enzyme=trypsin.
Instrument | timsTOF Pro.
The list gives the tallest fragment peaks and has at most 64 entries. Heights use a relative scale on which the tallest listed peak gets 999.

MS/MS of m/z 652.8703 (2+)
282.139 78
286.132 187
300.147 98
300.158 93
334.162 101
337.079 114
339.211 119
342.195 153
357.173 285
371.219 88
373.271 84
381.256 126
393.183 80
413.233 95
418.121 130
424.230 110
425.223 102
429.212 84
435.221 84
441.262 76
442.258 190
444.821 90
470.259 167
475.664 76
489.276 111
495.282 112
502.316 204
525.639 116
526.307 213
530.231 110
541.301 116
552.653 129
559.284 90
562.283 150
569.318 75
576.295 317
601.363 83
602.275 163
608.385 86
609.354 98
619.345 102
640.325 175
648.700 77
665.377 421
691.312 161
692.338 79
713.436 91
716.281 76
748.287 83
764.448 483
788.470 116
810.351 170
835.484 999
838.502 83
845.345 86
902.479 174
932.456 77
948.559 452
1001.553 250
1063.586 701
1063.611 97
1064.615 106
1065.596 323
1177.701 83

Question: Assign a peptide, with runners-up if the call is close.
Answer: AGIDLAVYEILK
Match confidence: 0.99

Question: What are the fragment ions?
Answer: 357.173 is b4; 373.271 is y3; 413.233 is int IDLA; 442.258 is a5; 470.259 is b5; 502.316 is y4; 541.301 is b6; 665.377 is y5; 764.448 is y6; 835.484 is y7; 932.456 is b9; 948.559 is y8; 1063.611 is y9; 1064.615 is y9 iso1

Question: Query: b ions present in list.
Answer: b4, b5, b6 and b9.

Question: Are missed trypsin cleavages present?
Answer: Missed sites: 0.